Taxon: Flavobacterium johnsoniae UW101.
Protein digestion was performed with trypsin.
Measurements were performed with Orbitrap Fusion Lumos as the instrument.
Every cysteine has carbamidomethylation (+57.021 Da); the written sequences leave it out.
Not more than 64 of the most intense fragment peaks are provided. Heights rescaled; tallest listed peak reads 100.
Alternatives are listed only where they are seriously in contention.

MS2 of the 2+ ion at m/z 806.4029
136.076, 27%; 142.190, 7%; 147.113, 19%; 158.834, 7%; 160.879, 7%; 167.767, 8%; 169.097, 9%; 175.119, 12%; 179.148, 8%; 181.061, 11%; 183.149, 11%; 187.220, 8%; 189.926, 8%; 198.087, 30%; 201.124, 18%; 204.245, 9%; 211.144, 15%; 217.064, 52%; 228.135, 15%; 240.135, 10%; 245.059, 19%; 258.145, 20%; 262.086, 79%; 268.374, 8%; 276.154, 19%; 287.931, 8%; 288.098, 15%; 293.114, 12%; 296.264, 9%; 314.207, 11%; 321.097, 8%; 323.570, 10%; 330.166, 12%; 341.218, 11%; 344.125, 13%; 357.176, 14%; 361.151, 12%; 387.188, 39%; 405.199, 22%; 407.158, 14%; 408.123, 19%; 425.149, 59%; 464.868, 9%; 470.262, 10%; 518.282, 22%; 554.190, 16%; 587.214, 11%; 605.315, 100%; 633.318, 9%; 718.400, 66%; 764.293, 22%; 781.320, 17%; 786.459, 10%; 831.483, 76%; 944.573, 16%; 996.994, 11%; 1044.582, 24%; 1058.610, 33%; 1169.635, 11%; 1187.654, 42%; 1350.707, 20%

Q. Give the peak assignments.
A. 147.113: y1; 276.154: y2; 405.199: y3; 518.282: y4; 605.315: y5; 718.400: y6; 831.483: y7; 944.573: y8; 1058.610: y9; 1187.654: y10; 1350.707: y11; 262.086: b2; 425.149: b3; 554.190: b4; 781.320: b6; 258.145: y2-18; 387.188: y3-18; 1169.635: y10-18; 198.087: b2-64; 245.059: b2-17; 361.151: b3-64; 408.123: b3-17; 764.293: b6-17; 201.124: internal-IS; 228.135: internal-NI; 293.114: internal-YE; 314.207: internal-LIS; 330.166: internal-SIE; 341.218: internal-NIL; 357.176: internal-ENI; 407.158: internal-NYE; 470.262: internal-ENIL; 136.076: immonium Y

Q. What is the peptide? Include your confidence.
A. M(ox)NYENILISIEEK (prob. 99%)

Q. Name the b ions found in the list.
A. b2, b3, b4 and b6.

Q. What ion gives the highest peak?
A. The signal at m/z 605.315 corresponds to y5, namely the last 5 residues (SIEEK), charge 1+.